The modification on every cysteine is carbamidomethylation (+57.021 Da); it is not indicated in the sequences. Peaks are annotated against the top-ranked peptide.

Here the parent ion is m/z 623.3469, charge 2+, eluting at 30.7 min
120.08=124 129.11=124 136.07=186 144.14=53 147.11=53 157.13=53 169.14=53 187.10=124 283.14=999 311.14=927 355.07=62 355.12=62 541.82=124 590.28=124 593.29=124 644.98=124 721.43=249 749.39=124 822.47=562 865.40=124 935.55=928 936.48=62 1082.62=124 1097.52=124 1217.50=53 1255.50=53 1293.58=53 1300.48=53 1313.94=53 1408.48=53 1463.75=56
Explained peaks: y1 +K (147.11); y6 (721.43); y7 +T (822.47); y8 +I (935.55); y9 +F (1082.62); y9++ (541.82); b2 +YF (311.14); a2 (283.14); imm F (120.08); imm Y (136.07)
Putative peptide: YFITFVSQLK
Posterior probability: 99%
Modifications: none
Calculated mass: 1244.6805 Da
Explained intensity: 71%
Bond coverage: 5 of 9
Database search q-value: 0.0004
Precursor neutral mass: 1244.679 Da
Residues whose order the peaks leave open: F5-L9

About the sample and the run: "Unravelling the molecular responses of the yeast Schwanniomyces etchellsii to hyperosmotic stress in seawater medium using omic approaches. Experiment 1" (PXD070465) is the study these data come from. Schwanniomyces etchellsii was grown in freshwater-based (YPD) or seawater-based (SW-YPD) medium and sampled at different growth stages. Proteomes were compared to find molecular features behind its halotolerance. Experimental condition: organism: Schwanniomyces etchellsii; strain: CECT 11406; material: yeast cells. Cleavage enzyme: trypsin. The mass spectrometer used for acquisition was TripleTOF 6600+.